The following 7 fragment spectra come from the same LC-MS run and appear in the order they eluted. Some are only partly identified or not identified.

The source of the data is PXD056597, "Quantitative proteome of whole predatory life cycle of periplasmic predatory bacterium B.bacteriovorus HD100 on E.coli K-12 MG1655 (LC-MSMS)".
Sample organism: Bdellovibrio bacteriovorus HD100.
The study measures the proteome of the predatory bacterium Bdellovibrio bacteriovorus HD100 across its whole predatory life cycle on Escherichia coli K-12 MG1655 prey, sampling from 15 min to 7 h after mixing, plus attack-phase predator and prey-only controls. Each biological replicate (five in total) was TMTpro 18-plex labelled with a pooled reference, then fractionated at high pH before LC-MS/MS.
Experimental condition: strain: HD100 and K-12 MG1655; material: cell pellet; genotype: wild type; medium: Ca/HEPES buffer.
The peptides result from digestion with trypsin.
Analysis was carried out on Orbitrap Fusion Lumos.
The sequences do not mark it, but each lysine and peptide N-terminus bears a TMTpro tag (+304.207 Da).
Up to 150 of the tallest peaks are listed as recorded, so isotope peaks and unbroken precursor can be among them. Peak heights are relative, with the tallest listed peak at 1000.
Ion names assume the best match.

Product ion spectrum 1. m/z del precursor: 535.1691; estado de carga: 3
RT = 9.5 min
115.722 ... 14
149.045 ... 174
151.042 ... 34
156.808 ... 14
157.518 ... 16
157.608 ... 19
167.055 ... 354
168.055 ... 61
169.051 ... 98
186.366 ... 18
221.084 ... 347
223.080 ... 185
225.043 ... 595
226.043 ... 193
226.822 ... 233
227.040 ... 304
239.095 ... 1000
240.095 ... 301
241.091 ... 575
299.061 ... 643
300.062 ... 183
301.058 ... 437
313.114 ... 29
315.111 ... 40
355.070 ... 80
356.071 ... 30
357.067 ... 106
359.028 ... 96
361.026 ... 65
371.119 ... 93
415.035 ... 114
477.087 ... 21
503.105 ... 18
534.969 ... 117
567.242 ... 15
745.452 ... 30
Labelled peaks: no assignments
Assignment: no confident match

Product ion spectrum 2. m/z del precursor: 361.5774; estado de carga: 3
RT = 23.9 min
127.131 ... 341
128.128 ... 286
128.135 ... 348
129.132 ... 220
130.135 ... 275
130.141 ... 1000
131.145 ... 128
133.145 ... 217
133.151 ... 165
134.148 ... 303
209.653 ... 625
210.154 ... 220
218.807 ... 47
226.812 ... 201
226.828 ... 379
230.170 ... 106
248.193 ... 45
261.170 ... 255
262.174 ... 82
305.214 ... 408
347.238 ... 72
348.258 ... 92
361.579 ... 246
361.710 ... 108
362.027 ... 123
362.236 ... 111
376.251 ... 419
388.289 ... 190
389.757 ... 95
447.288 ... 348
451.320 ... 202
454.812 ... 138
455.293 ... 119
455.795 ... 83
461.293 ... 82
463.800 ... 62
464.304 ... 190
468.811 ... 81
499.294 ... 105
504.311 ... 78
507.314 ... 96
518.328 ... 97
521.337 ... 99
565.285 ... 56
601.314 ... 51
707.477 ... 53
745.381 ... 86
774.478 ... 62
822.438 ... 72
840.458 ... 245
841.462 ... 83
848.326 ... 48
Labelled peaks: no assignments
Assignment: no confident match

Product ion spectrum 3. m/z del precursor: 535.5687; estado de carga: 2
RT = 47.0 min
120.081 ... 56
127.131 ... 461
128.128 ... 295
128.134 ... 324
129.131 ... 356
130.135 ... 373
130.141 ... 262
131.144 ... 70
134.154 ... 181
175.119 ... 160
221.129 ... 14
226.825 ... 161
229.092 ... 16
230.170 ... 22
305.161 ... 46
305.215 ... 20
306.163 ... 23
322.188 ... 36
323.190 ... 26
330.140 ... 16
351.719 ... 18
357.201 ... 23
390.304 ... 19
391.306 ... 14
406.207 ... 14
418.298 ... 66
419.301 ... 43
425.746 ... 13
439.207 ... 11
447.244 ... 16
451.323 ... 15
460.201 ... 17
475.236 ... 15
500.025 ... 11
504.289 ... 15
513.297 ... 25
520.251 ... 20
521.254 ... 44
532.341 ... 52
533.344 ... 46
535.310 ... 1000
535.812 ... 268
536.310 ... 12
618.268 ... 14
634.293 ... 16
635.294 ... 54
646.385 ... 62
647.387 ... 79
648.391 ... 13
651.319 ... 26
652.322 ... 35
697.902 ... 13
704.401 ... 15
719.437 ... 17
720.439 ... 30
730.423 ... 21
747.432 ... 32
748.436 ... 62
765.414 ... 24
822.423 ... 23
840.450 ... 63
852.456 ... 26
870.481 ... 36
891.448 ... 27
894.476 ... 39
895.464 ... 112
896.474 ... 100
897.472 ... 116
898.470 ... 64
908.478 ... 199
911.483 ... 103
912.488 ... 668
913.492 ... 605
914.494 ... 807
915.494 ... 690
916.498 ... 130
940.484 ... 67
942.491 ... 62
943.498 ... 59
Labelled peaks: no assignments
Assignment: unidentified

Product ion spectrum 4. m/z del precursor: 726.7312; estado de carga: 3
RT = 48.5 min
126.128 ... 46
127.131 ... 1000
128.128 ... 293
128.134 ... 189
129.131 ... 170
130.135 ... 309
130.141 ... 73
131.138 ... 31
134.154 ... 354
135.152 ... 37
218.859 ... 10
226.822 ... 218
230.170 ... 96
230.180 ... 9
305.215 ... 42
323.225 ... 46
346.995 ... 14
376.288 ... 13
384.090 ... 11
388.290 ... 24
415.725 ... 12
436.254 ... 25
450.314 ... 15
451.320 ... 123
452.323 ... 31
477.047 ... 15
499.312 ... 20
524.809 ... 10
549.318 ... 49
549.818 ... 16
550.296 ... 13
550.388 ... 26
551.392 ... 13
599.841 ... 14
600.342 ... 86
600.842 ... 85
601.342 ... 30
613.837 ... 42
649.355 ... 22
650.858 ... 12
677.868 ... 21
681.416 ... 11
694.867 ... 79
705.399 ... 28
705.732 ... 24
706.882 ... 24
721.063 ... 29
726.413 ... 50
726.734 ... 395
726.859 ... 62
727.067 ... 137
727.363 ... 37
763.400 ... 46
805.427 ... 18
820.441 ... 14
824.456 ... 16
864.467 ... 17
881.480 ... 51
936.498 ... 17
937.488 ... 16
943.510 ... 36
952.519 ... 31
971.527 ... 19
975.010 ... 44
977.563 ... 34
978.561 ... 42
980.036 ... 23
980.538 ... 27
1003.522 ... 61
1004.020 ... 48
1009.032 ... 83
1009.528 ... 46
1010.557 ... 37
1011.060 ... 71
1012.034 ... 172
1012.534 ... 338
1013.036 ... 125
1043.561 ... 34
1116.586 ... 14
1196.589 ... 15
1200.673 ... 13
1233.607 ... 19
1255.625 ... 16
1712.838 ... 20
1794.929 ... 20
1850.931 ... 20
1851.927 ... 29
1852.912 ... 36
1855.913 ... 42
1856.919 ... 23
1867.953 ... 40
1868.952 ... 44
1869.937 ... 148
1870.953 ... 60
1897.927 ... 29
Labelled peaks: no assignments
Assignment: no peptide assigned

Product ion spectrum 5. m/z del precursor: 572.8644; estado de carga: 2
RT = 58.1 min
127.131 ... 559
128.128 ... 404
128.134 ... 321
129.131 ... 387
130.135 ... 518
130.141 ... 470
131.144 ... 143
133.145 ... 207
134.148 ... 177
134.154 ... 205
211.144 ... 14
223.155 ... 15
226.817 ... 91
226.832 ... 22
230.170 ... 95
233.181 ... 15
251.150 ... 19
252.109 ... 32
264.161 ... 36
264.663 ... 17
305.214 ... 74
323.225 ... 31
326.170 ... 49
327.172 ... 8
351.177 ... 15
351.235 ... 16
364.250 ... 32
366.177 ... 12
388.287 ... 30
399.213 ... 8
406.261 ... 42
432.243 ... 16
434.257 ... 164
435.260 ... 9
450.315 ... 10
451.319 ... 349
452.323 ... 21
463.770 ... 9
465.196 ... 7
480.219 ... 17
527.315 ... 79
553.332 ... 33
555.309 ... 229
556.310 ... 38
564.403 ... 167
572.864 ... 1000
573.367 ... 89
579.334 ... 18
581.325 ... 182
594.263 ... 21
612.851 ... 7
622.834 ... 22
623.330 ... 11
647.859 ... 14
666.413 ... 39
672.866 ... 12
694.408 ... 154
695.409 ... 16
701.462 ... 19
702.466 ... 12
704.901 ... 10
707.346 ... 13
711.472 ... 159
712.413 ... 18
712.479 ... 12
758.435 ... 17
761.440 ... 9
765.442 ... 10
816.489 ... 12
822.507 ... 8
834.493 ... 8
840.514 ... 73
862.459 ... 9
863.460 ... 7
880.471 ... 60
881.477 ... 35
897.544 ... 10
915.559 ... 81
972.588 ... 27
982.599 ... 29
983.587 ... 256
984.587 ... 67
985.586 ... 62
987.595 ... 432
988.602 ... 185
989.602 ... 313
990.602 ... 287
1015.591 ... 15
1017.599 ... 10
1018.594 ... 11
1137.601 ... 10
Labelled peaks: no assignments
Assignment: unknown

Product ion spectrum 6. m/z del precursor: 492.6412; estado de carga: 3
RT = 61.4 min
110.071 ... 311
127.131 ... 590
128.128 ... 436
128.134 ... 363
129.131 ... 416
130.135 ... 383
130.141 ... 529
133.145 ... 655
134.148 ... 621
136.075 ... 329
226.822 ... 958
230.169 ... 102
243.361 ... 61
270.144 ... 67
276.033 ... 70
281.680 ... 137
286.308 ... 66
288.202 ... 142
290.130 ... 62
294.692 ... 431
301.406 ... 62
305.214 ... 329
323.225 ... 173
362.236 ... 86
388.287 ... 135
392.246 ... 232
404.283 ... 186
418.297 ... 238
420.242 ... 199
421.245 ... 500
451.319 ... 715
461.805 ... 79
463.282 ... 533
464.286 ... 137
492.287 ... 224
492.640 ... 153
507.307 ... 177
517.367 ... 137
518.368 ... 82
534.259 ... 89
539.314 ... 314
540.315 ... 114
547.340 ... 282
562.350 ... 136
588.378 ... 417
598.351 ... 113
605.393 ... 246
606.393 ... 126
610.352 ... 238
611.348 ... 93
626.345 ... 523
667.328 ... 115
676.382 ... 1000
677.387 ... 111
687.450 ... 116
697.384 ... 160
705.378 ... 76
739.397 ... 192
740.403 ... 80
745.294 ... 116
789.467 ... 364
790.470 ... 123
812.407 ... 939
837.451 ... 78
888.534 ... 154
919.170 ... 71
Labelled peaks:
676.382	b_3
451.319	y_1
133.145	tag reporter
134.148	tag reporter
127.131	tag reporter
130.141	tag reporter
128.128	tag reporter
294.692	y_2^2
588.378	y_2
129.131	tag reporter
130.135	tag reporter
789.467	b_4
128.134	tag reporter
305.214	tag ion
110.071	Imm-H
547.340	b_2
418.297	b_1
888.534	b_5
492.640	precursor^3
790.470	b_4 isotope
687.450	y_3
677.387	b_3 isotope
Assignment: LEEIVHK
Estimated probability: 0.90
Also possible: none found
Modified residues: only the fixed ones | Molecular formula: C55[13C]14H116N12[15N]4O18 | Monoisotopic mass: 1474.9005 Da | Explained intensity: 50% | Taxon: Bdellovibrio bacteriovorus

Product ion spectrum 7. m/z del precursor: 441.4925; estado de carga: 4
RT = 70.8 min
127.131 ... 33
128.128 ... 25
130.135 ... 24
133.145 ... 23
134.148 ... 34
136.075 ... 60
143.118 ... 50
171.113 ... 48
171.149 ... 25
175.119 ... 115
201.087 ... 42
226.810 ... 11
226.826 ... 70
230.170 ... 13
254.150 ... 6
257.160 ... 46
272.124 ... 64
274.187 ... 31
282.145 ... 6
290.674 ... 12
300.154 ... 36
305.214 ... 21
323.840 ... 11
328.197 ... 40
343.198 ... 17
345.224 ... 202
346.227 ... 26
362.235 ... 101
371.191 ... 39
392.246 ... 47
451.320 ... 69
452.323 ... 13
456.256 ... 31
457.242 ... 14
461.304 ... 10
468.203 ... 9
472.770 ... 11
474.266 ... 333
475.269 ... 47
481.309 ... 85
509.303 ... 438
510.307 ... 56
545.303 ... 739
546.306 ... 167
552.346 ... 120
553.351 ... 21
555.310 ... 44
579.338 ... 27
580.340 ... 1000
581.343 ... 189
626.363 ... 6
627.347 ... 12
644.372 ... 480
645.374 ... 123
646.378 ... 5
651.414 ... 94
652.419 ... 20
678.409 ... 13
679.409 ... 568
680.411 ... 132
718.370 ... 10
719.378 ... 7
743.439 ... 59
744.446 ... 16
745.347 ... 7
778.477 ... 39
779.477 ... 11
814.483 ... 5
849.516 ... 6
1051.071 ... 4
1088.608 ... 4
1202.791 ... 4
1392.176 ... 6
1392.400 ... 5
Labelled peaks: no assignments
Assignment: no peptide assigned